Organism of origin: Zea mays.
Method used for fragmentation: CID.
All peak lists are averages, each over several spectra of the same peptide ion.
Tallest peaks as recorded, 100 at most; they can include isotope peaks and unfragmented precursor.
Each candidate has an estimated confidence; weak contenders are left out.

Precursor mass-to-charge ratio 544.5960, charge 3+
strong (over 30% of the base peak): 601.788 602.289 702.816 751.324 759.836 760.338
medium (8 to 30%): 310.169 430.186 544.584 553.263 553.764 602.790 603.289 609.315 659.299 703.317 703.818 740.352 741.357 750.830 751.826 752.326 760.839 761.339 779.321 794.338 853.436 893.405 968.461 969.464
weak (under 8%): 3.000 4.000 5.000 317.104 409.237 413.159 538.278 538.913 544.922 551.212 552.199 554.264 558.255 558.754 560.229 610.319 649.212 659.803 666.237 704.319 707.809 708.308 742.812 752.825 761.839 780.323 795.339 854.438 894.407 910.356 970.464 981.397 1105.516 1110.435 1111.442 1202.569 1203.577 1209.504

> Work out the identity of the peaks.
310.169 is y_2 +YK; 409.237 is y_3 +V; 538.278 is y_4 +E; 609.315 is y_5 +A; 740.352 is y_6 +M; 853.436 is y_7 +I; 968.461 is y_8 +D; 1105.516 is y_9 +H; 553.263 is y_9²⁺; 1202.569 is y_10 +P; 601.788 is y_10²⁺; 659.299 is y_11²⁺ +D; 702.816 is y_12²⁺ +S; 759.836 is y_13²⁺ +N; 430.186 is b_4; 779.321 is b_7 +PHD; 750.830 is y_13-H2O²⁺; 751.324 is y_13-NH3²⁺; 413.159 is b_4-NH3; 538.913 is p-NH3³⁺; 544.584 is p³⁺; 317.104 is internal NSD; 544.922 is p³⁺ isotope; 553.764 is y_9²⁺ isotope; 554.264 is y_9²⁺ 2nd isotope; 602.289 is y_10²⁺ isotope; 602.790 is y_10²⁺ 2nd isotope; 603.289 is y_10²⁺ 3rd isotope; 610.319 is y_5 isotope; 659.803 is y_11²⁺ isotope; 703.317 is y_12²⁺ isotope; 703.818 is y_12²⁺ 2nd isotope; 704.319 is y_12²⁺ 3rd isotope; 741.357 is y_6 isotope; 751.826 is y_13-NH3²⁺ isotope; 752.326 is y_13-NH3²⁺ 2nd isotope; 752.825 is y_13-NH3²⁺ 3rd isotope; 760.338 is y_13²⁺ isotope; 760.839 is y_13²⁺ 2nd isotope; 761.339 is y_13²⁺ 3rd isotope; 780.323 is b_7 isotope; 854.438 is y_7 isotope; 969.464 is y_8 isotope; 970.464 is y_8 2nd isotope; 1203.577 is y_10 isotope

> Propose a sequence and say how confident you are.
INSDPHDIMAEVYK 99%